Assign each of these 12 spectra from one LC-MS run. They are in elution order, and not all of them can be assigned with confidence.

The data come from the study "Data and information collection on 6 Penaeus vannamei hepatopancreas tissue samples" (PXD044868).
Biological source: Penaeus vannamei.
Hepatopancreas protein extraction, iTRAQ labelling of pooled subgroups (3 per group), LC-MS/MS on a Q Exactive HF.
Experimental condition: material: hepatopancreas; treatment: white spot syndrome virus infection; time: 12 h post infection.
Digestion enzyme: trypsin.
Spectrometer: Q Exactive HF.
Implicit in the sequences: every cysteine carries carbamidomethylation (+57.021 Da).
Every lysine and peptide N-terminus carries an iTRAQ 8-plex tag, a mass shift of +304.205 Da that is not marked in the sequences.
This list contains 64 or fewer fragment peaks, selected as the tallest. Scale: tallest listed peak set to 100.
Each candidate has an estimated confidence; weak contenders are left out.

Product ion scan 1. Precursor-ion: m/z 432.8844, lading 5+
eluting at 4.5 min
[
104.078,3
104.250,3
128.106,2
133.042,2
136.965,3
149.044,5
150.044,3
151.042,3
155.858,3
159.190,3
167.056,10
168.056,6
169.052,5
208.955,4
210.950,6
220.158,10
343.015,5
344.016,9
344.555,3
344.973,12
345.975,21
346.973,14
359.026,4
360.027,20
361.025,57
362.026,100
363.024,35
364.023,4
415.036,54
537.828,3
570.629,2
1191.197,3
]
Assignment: none found

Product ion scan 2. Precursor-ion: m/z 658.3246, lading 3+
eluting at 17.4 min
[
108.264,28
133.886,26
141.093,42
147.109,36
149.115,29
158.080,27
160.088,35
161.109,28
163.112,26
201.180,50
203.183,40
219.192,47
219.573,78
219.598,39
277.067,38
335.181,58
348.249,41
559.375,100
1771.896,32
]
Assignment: not identified

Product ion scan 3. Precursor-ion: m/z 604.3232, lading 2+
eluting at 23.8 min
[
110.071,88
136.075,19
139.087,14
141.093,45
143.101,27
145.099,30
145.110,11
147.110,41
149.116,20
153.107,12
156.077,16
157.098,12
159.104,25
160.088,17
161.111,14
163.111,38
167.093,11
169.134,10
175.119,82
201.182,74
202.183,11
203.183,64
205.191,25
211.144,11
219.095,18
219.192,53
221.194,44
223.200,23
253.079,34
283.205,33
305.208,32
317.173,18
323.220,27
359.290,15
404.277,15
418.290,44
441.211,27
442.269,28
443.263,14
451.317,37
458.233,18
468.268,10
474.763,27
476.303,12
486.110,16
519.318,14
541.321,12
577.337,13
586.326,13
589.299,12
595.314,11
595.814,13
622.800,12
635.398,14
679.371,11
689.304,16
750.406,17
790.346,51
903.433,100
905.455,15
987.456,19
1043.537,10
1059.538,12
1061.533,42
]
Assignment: LTCAPGER
Posterior probability: 0.65
Competing matches: none
Fragment ions: 175.119 [y1 +R], 458.233 [y4 +PGE], 689.304 [y6 +CA], 790.346 [y7 +T], 418.290 [b1 +L], 679.371 [b3 +TC], 750.406 [b4 +A], 441.211 [y4-NH3], 595.314 [precursor-H2O++], 595.814 [precursor-NH3++]

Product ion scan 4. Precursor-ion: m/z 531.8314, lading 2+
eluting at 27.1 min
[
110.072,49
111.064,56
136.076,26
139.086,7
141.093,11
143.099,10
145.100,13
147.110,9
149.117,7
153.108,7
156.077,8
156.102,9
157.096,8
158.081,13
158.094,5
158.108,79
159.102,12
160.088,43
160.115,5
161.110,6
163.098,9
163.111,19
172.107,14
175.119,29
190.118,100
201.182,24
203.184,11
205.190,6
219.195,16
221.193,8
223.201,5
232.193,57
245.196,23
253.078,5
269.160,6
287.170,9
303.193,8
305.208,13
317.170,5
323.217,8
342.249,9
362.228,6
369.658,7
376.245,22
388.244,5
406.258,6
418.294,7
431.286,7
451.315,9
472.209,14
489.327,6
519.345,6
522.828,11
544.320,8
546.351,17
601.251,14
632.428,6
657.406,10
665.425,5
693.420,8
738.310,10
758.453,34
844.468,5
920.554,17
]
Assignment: unknown

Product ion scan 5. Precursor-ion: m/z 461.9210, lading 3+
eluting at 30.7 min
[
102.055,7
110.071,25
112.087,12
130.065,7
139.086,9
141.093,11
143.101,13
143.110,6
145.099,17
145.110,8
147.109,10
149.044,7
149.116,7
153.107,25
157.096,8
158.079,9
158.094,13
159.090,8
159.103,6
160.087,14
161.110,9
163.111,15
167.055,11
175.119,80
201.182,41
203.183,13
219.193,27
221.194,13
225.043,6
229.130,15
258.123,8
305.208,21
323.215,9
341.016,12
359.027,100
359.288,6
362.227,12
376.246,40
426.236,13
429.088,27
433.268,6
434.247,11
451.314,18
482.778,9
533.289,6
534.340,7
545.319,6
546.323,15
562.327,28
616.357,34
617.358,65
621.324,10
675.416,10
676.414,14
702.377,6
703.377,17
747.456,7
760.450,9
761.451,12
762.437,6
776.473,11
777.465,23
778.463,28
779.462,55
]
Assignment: FRNELMNR
Posterior probability: 0.25
Competing matches: none
Fragment ions: 175.119 [y1 +R], 533.289 [y4 +LMN], 426.236 [b4++], 482.778 [b5++ +L], 158.094 [y1-NH3], 102.055 [immonium E], 112.087 [immonium R-NH3]

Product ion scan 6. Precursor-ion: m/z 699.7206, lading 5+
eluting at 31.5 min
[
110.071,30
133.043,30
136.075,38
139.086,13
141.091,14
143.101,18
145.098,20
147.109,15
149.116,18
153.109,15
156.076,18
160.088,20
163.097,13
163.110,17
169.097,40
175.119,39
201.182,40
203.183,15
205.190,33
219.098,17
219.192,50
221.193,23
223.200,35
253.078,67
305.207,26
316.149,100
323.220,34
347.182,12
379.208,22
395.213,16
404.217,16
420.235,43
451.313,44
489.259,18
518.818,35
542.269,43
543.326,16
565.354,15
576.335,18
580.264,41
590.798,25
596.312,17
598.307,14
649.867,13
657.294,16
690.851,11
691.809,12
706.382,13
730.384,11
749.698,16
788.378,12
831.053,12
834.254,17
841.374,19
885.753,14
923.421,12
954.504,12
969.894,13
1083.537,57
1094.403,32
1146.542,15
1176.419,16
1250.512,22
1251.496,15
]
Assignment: no reliable match

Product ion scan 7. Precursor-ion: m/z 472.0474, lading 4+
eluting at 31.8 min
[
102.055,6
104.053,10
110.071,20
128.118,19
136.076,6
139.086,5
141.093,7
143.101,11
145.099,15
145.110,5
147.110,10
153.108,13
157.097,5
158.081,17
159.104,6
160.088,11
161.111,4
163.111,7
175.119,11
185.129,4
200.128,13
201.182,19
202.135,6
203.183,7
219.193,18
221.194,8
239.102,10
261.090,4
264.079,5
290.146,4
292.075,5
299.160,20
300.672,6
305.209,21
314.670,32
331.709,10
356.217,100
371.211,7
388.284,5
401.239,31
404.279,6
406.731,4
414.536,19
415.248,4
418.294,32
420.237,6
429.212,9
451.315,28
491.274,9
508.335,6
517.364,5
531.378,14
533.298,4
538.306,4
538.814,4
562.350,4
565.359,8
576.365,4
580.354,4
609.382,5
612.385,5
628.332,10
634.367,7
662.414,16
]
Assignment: IIMEKPNK
Posterior probability: 0.90
Competing matches: none
Modified residues: only the fixed ones
Error: -1.6 ppm
Backbone bonds with an ion: 6 of 7
Taxon: Penaeus vannamei
Fragment ions: 451.315 [y1 +K], 565.359 [y2 +N], 331.709 [y3++ +P], 418.294 [b1 +I], 531.378 [b2 +I], 662.414 [b3 +M], 612.385 [b5++ +EK], 102.055 [immonium E], 104.053 [immonium M], 305.209 [whole tag]

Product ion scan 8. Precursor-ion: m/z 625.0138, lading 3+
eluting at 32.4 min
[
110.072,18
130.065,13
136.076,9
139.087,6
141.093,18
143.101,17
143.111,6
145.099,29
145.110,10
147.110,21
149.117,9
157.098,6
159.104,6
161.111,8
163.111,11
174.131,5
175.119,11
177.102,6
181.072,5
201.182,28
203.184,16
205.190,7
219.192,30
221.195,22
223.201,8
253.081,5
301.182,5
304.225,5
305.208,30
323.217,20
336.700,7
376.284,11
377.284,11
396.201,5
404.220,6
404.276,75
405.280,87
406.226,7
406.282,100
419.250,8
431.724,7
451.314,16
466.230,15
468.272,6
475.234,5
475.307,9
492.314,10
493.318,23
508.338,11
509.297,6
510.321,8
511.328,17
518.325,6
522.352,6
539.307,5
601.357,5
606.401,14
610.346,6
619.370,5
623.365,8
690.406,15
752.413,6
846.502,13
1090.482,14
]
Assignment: NVTAVGFQEDGK
Posterior probability: 0.90
Competing matches: none
Modified residues: only the fixed ones
Error: -0.4 ppm
Backbone bonds with an ion: 9 of 11
Taxon: Penaeus vannamei
Fragment ions: 451.314 [y1 +K], 508.338 [y2 +G], 623.365 [y3 +D], 752.413 [y4 +E], 419.250 [b1 +N], 518.325 [b2 +V], 619.370 [b3 +T], 690.406 [b4 +A], 846.502 [b6 +VG], 431.724 [y5-H2O++], 601.357 [b3-H2O]

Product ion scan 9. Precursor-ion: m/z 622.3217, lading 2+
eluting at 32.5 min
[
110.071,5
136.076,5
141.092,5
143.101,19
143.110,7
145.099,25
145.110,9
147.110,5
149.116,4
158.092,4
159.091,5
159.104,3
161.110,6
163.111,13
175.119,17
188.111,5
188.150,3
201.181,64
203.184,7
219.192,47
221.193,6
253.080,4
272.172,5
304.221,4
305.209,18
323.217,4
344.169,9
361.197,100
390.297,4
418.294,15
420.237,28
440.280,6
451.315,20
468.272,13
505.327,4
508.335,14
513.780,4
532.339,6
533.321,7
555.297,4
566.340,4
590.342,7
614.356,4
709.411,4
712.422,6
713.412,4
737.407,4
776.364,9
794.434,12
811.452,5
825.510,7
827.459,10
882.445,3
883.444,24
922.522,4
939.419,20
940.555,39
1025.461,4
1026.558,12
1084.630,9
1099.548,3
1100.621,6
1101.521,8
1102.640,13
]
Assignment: YSGGVDWR
Posterior probability: 0.35
Competing matches: none
Fragment ions: 175.119 [y1 +R], 361.197 [y2 +W], 776.364 [y7], 468.272 [b1 +Y], 555.297 [b2 +S], 883.444 [b6], 158.092 [y1-NH3], 344.169 [y2-NH3], 440.280 [a1], 136.076 [immonium Y], 159.091 [immonium W], 305.209 [whole tag]

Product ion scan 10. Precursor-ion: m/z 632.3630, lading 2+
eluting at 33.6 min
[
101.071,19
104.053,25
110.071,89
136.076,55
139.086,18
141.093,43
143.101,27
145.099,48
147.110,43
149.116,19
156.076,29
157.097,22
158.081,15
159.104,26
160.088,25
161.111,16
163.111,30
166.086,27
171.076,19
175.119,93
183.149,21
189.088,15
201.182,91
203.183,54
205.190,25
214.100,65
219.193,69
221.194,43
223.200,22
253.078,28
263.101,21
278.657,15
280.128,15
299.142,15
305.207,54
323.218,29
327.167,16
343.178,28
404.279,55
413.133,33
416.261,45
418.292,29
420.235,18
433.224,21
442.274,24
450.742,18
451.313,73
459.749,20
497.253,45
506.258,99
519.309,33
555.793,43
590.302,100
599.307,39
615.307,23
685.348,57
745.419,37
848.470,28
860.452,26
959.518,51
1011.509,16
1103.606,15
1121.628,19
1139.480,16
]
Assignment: none found

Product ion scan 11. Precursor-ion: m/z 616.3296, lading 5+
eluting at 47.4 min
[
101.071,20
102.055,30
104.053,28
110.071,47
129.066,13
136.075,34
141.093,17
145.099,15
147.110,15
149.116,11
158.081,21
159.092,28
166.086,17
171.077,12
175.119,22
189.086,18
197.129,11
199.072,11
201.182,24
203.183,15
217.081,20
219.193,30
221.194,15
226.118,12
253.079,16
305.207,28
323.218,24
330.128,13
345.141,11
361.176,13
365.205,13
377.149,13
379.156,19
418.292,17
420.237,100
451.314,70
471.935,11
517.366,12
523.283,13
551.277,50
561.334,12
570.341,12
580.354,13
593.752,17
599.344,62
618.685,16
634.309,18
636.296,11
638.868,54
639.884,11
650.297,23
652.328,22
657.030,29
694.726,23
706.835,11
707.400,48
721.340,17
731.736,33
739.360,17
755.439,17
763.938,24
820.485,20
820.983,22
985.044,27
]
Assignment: no peptide assigned

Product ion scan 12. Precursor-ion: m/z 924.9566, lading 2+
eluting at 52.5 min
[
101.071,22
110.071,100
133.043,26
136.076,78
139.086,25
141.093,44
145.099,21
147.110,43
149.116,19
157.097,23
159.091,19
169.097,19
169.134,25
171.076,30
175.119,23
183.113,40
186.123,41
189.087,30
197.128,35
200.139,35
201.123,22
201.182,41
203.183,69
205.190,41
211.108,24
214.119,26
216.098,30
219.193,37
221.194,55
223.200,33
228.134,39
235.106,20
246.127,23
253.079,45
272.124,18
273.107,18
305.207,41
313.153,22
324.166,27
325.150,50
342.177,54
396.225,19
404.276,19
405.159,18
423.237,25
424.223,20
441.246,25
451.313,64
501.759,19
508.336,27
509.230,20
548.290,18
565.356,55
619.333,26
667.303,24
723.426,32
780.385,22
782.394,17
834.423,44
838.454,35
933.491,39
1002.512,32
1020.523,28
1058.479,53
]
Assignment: unidentified